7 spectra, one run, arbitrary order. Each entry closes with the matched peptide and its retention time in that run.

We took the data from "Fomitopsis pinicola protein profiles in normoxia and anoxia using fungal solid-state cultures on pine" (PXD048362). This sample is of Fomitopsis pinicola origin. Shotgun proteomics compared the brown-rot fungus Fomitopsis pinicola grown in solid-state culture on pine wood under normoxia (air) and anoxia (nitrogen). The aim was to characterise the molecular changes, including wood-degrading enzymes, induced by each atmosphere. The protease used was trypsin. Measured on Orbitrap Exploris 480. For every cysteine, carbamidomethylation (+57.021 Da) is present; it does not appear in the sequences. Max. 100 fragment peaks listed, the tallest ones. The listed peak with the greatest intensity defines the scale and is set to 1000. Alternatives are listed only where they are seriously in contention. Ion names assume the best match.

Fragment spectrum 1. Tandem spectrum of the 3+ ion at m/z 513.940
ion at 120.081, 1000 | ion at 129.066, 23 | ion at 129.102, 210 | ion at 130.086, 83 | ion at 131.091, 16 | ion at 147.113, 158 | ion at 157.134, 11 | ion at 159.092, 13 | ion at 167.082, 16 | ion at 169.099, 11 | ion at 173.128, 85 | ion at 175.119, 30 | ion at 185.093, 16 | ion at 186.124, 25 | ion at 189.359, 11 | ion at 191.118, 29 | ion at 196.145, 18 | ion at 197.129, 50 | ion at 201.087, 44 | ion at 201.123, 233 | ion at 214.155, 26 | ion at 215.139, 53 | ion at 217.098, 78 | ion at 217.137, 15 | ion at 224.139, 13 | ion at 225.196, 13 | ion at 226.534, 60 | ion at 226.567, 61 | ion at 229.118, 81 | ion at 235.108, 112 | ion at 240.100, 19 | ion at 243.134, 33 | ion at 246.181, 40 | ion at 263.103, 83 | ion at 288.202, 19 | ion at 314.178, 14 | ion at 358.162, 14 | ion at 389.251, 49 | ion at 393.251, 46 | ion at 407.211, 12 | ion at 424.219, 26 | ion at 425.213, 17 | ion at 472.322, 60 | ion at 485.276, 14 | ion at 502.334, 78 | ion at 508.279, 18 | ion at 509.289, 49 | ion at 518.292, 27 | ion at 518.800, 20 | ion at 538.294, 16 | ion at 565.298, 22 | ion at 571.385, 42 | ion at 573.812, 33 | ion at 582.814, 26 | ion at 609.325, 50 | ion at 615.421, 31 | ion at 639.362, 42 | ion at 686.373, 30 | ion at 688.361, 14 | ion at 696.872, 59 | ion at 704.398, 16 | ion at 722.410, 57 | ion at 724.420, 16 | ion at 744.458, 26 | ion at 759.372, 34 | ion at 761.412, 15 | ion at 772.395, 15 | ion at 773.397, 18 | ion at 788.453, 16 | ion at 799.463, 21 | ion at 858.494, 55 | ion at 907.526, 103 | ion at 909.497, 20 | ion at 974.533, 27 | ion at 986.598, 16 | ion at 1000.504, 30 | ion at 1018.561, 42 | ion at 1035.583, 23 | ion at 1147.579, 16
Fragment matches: 147.113 y1 +K; 246.181 y2 +V; 393.251 y3 +F; 197.129 y3 2+; 508.279 y4 +D; 609.325 y5 +T; 722.410 y6 +I; 907.526 y8 +GK; 1035.583 y9 +Q; 518.292 y9 2+; 582.814 y10 2+ +E; 639.362 y11 2+ +L; 696.872 y12 2+ +D; 263.103 b2 +FD; 129.102 y1-H2O; 130.086 y1-NH3; 704.398 y6-H2O; 1018.561 y9-NH3; 509.289 y9-H2O 2+; 573.812 y10-H2O 2+; 235.108 a2; 186.124 int. GK; 201.123 int. DL-CO; 215.139 int. IT; 229.118 int. DL; 243.134 int. LE; 358.162 int. DLE; 120.081 immonium F; 131.091 y1-NH3 isotope
Candidate sequences:
1. FDLEQGKITDFVK [99%]
Recorded at 65.9 min

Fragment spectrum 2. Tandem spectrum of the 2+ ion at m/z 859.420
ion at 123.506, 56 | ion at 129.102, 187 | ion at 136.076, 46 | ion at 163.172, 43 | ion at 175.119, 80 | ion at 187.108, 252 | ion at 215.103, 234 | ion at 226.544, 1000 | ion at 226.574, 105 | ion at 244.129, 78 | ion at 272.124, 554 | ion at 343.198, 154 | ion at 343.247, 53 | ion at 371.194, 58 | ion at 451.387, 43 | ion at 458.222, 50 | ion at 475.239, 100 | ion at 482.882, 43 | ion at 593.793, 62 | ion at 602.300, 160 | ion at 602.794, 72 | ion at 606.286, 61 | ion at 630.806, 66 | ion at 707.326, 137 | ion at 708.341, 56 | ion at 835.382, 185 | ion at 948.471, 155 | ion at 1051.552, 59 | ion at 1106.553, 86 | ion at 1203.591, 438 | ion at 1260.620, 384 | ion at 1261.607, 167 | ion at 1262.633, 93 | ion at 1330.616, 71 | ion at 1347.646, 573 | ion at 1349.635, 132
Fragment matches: 175.119 y1 +R; 475.239 y3 +WN; 606.286 y4 +M; 707.326 y5 +T; 835.382 y6 +Q; 948.471 y7 +L; 1106.553 y9 +GT; 1203.591 y10 +P; 602.300 y10 2+; 1260.620 y11 +G; 630.806 y11 2+; 1347.646 y12 +S; 215.103 b2 +DV; 272.124 b3 +G; 371.194 b4 +V; 458.222 b5 +S; 593.793 y10-NH3 2+; 1330.616 y12-NH3; 187.108 a2; 244.129 a3; 343.198 a4
Candidate sequences:
1. DVGVSGPGTLQTMWNR [99%]
Recorded at 74.7 min

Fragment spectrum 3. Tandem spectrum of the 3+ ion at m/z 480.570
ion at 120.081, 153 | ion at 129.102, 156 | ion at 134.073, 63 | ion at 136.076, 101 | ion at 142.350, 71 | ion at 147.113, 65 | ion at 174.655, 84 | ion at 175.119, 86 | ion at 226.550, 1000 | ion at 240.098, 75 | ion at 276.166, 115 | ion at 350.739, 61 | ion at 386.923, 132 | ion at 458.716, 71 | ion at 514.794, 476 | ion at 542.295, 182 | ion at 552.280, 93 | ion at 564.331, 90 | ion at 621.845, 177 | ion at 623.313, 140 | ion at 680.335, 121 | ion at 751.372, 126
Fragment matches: 175.119 y1 +R; 276.166 y2 +T; 552.280 y4 +FE; 623.313 y5 +A; 680.335 y6 +G; 751.372 y7 +A; 542.295 b6; 120.081 immonium F
Candidate sequences:
1. DGKGALM[+15.9949]AGAFETR [99%]
Recorded at 31.3 min

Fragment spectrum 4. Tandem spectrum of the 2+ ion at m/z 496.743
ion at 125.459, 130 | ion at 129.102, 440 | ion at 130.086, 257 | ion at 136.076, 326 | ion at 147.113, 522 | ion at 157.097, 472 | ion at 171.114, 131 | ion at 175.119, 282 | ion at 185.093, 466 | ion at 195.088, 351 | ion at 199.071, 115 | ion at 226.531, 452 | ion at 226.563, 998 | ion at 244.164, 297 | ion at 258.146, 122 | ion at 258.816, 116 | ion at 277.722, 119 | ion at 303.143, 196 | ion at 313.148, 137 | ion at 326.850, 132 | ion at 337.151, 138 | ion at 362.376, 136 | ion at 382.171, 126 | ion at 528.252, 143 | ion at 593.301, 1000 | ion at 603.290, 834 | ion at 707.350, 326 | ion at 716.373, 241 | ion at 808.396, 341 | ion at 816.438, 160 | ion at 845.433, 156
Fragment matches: 175.119 y1 +R; 593.301 y5; 707.350 y6 +N; 808.396 y7 +T; 185.093 b2 +SP; 382.171 b4-H2O; 157.097 a2; 258.146 a3; 136.076 immonium Y
Candidate sequences:
1. SPTNPSYAR [98%]
Recorded at 13.1 min

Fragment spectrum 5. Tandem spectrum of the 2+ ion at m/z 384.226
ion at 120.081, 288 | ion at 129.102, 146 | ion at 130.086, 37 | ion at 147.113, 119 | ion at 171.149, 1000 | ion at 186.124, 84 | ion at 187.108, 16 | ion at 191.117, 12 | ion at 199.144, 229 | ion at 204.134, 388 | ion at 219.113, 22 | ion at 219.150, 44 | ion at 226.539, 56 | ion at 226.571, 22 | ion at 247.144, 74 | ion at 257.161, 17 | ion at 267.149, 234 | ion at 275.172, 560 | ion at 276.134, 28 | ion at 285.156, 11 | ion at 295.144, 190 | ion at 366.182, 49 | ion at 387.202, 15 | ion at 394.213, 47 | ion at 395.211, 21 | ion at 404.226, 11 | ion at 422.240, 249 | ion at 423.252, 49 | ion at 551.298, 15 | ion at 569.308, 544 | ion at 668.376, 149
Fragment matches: 147.113 y1 +K; 204.134 y2 +G; 275.172 y3 +A; 422.240 y4 +F; 569.308 y5 +F; 285.156 y5 2+; 668.376 y6 +V; 199.144 b2 +VV; 129.102 y1-H2O; 130.086 y1-NH3; 186.124 y2-H2O; 187.108 y2-NH3; 257.161 y3-H2O; 171.149 a2; 191.117 int. FA-CO; 219.113 int. FA; 219.150 int. VF-CO; 247.144 int. VF; 267.149 int. FF-CO; 276.134 int. FAG; 295.144 int. FF; 366.182 int. FFA; 394.213 int. VFF; 120.081 immonium F
Candidate sequences:
1. VVFFAGK [99%]
Recorded at 43.8 min

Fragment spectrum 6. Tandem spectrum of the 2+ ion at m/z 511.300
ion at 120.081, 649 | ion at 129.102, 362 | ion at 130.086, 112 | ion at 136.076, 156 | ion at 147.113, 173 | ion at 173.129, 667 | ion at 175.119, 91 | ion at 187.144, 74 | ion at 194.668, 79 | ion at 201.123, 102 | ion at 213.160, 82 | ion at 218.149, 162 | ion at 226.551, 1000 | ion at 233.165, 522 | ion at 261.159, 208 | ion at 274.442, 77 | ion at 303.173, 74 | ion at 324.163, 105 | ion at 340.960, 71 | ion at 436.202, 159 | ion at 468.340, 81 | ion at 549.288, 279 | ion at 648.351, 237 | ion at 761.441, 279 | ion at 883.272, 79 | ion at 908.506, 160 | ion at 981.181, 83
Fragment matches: 147.113 y1 +K; 436.202 y4 +SSD; 549.288 y5 +I; 648.351 y6 +V; 761.441 y7 +I; 908.506 y8 +F; 261.159 b2 +LF; 129.102 y1-H2O; 130.086 y1-NH3; 233.165 a2; 173.129 int. IS-CO; 201.123 int. IS; 213.160 int. IV; 120.081 immonium F
Candidate sequences:
1. LFIVISSDK [99%]
Recorded at 61.1 min

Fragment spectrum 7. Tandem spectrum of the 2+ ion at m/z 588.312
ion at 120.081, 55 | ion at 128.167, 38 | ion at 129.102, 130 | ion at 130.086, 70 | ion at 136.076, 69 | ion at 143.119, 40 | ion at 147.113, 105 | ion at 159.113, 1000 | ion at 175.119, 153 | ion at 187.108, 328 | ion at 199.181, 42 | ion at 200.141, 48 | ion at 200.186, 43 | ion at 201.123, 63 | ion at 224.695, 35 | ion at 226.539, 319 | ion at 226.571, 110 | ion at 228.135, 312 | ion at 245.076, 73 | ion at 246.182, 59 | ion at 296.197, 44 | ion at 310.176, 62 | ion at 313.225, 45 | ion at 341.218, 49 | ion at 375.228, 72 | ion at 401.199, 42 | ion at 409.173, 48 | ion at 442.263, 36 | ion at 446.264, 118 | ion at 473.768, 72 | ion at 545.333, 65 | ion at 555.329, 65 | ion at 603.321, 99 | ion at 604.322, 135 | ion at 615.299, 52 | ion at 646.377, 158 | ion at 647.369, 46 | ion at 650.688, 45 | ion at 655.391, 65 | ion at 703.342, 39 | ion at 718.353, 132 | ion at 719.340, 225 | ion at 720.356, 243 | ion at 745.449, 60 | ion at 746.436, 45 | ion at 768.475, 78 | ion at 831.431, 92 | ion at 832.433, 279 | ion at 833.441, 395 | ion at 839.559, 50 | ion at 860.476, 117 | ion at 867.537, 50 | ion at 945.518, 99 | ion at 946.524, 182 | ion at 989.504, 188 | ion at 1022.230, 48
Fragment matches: 147.113 y1 +K; 246.182 y2 +V; 375.228 y3 +E; 446.264 y4 +A; 545.333 y5 +V; 646.377 y6 +T; 745.449 y7 +V; 860.476 y8 +D; 989.504 y9 +E; 187.108 b2 +SV; 129.102 y1-H2O; 130.086 y1-NH3; 159.113 a2
Candidate sequences:
1. SVEDVTVAEVK [99%]
Recorded at 37.7 min